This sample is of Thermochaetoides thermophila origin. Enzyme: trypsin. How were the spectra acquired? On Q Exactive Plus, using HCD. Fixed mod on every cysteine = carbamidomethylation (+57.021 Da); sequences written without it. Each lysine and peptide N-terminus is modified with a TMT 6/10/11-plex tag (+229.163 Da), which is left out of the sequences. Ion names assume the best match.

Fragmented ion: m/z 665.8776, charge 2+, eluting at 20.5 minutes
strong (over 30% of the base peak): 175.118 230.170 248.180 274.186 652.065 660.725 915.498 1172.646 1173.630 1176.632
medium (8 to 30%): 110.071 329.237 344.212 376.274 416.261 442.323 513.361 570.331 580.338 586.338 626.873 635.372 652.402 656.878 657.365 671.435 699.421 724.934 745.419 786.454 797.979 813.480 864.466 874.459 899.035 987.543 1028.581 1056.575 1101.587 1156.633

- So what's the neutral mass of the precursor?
  It is 1329.741 Da, since (m/z − 1.00728) × 2 gives that value.

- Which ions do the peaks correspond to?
  175.118	y1+
230.170	cleaved tag
344.212	b1+
416.261	y3+
586.338	b3+
656.878	p-H2O++
657.365	p-NH3++
699.421	b4+
745.419	y6+
786.454	b5+
874.459	y7+
915.498	b6+
987.543	y8+
1028.581	b7+
1156.633	b8+

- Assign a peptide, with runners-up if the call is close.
  NLEISELQR
Match confidence: high